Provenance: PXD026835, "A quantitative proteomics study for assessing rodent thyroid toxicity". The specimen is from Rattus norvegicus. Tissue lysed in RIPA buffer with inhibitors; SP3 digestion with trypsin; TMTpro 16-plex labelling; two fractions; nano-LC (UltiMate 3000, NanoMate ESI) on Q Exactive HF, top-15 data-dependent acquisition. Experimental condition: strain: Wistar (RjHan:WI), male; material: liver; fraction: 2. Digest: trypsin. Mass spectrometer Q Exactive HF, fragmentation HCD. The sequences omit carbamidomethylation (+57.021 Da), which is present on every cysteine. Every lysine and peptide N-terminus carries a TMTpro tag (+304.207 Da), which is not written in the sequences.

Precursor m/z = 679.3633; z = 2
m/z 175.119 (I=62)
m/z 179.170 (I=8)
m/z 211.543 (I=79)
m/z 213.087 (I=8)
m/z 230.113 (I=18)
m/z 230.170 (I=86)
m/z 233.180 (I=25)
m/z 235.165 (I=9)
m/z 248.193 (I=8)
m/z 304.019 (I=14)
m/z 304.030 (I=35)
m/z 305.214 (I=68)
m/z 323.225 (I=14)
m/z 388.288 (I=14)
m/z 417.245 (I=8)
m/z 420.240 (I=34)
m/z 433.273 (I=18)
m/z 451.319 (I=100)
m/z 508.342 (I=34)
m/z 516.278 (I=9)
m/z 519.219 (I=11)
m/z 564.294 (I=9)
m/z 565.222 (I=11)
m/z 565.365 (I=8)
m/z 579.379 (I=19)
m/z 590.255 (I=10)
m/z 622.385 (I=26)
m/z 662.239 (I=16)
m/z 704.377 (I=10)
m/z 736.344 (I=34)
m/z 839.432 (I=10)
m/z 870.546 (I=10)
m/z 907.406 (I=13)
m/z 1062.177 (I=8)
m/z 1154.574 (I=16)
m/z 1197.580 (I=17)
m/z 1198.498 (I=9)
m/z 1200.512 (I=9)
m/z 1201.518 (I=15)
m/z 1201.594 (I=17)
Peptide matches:
* DGSGDGNK [0.98]
Mods: only the fixed ones
Matched intensity: 31%
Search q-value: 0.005
Taxon: Rattus norvegicus
Observed mass: 1356.712 Da
Peak annotations:
305.21 → intact tag
420.24 → b1
451.32 → y1
564.29 → b3
565.37 → y2
622.39 → y3
736.34 → b5
907.41 → b7